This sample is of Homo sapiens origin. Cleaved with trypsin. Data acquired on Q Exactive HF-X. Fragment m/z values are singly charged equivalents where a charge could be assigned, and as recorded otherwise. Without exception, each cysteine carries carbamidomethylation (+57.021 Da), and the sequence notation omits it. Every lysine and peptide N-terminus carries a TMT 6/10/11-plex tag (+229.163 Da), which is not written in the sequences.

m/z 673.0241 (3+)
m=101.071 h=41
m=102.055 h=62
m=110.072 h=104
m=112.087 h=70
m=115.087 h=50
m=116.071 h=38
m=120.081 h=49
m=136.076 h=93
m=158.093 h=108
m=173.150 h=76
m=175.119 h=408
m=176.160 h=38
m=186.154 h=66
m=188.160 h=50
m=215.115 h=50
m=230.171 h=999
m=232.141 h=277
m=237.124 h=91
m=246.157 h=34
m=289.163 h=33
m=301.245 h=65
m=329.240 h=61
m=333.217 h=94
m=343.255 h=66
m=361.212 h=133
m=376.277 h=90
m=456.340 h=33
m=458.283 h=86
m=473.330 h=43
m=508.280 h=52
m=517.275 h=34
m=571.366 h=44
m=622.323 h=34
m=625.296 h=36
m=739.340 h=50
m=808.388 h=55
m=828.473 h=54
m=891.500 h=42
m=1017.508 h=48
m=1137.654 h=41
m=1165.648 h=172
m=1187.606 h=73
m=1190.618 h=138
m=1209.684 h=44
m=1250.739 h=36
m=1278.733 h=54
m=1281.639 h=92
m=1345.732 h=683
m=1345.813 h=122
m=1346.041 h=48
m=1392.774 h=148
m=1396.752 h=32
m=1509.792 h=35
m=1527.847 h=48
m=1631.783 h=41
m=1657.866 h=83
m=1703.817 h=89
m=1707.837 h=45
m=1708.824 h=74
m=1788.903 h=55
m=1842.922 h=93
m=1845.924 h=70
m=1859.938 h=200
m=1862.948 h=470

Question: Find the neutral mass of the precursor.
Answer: Result 2016.050 Da; calc: (m/z − 1.00728) × 3.

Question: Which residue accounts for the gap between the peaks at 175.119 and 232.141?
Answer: The gap comes to 57.022. The residue that fits is glycine (G), residue mass 57.021.

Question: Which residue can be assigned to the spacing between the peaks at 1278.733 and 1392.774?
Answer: Observed 114.041, residue mass 114.043, matched to asparagine (N).

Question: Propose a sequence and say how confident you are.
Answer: MFNGEKINYTEGR, firm, 99%

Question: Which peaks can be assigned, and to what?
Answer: 175.119 [y1] | 232.141 [y2] | 625.296 [y5] | 739.340 [y6] | 1209.684 [y8] | 1509.792 [y11] | 361.212 [b1] | 508.280 [b2] | 622.323 [b3] | 808.388 [b5] | 1165.648 [b6] | 1278.733 [b7] | 1392.774 [b8] | 158.093 [y1-NH3] | 215.115 [y2-NH3] | 333.217 [a1] | 1137.654 [a6] | 1250.739 [a7] | 102.055 [E immonium] | 112.087 [R-NH3 immonium] | 120.081 [F immonium] | 136.076 [Y immonium] | 230.171 [tag ion]

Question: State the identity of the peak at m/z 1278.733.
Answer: m/z 1278.733 represents b7, namely the first 7 residues (MFNGEKI), charge 1+.

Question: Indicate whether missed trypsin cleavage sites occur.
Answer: Yes, 1: after K6.